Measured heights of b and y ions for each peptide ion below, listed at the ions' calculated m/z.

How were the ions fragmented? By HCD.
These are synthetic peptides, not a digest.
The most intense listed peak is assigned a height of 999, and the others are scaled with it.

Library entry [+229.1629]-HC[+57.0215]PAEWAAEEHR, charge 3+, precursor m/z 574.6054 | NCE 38
175.12 490 y1
264.13 460 b2++
312.18 430 y2
312.66 230 b3++
348.18 579 b4++
367.23 400 b1
412.70 539 b5++
441.22 250 y3
505.74 120 b6++
527.26 999 b2
541.26 240 b7++
570.26 300 y4
641.30 779 y5
695.35 240 b4
712.34 819 y6
824.39 619 b5
898.42 450 y7
1027.46 200 y8

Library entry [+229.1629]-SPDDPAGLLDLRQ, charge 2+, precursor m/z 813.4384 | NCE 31
147.08 20 y1
303.18 20 y2
317.20 280 b1
416.26 819 y3
529.28 260 b3
531.29 20 y4
644.31 999 b4
655.34 30 y12++
740.40 110 b12++
812.40 30 b6
869.42 40 b7
982.57 759 y9
1095.59 20 b9
1097.59 110 y10
1210.62 270 b10
1309.67 110 y12
1323.70 10 b11

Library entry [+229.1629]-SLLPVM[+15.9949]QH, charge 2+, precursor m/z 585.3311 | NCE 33
156.08 899 y1
284.14 110 y2
317.20 50 b1
430.29 200 b2
431.17 130 y3
543.37 999 b3
627.29 160 y5
640.42 60 b4
739.49 490 b5
853.46 10 y7
886.53 210 b6
1014.59 180 b7

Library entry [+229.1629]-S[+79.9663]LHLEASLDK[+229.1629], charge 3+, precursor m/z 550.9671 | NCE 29
302.70 40 y3++
324.16 839 b3++
376.28 549 y1
380.70 300 b4++
397.17 60 b1
445.22 999 b5++
480.74 719 b6++
491.30 869 y2
510.25 70 b2
524.26 260 b7++
580.80 30 b8++
604.39 400 y3
638.31 60 b9++
647.31 220 b3
691.42 480 y4
760.40 30 b4
762.46 380 y5
891.50 180 y6

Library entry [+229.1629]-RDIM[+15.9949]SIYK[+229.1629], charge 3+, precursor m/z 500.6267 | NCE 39
193.64 90 b1++
251.15 999 b2++
270.17 90 y2++
307.69 120 b3++
326.72 20 y3++
376.28 709 y1
381.21 130 b4++
386.27 40 b1
424.73 120 b5++
481.27 40 b6++
500.29 100 y6++
501.30 250 b2
539.34 989 y2
562.80 20 b7++
614.38 30 b3
652.42 150 y3
739.46 140 y4
848.45 10 b5

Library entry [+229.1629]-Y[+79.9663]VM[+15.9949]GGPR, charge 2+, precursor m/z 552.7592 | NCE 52
175.12 549 y1
272.17 330 y2
329.19 330 y3
386.21 480 y4
473.20 999 b1
572.27 519 b2